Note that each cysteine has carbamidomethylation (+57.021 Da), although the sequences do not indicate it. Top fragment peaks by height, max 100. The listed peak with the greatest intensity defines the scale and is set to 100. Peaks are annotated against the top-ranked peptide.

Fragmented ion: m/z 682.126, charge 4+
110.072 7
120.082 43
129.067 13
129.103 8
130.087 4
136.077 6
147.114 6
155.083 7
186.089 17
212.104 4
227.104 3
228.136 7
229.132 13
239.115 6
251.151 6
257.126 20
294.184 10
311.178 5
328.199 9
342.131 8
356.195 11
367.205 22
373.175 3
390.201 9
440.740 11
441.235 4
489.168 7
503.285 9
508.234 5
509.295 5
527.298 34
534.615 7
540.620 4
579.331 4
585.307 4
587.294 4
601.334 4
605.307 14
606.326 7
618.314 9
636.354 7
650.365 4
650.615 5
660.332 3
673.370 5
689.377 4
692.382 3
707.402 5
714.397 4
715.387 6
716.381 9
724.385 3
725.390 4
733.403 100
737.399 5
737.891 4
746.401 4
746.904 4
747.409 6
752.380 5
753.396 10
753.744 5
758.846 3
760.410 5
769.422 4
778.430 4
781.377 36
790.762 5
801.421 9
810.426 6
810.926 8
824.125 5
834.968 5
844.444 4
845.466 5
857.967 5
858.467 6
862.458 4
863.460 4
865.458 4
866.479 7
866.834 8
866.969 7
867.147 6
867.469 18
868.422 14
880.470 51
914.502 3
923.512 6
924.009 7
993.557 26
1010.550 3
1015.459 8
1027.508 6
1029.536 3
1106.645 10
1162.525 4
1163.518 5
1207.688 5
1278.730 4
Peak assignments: 147.11 -> y1; 294.18 -> y2; 579.33 -> y4; 636.35 -> y5; 733.40 -> y6; 367.21 -> y6++; 880.47 -> y7; 440.74 -> y7++; 993.56 -> y8; 1106.65 -> y9; 1207.69 -> y10; 1278.73 -> y11; 790.76 -> y21+++; 866.48 -> y24+++; 129.07 -> b2; 186.09 -> b3; 257.13 -> b4; 356.20 -> b5; 844.44 -> b9; 601.33 -> b13++; 724.39 -> b15++; 810.43 -> b17++; 540.62 -> b17+++; 866.97 -> b18++; 923.51 -> b19++; 129.10 -> y1-H2O; 130.09 -> y1-NH3; 715.39 -> y6-H2O; 862.46 -> y7-H2O; 239.12 -> b4-H2O; 689.38 -> b8-H2O; 801.42 -> b17-H2O++; 857.97 -> b18-H2O++; 914.50 -> b19-H2O++; 229.13 -> a4; 328.20 -> a5; 155.08 -> internal PG; 228.14 -> internal GAV; 251.15 -> internal IH; 587.29 -> internal PGREF; 110.07 -> H immonium; 120.08 -> F immonium; 810.93 -> b17++ isotope; 858.47 -> b18-H2O++ isotope; 924.01 -> b19++ isotope
Top hit: GAGAVIHTHSKAAVM[Oxidation]ATLLFPGREFK (0.99)
PTMs: oxidation on M15
Theoretical neutral mass: 2724.4534 Da
Intensity explained: 58%
Organism: Homo sapiens
Precursor neutral mass: 2724.475 Da
Residues whose order the peaks leave open: G1-A2, I6-H9, S10-A13, V14-M15, R23-E24

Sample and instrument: This one is from Homo sapiens. The digestion used trypsin. Fragmentation used: HCD.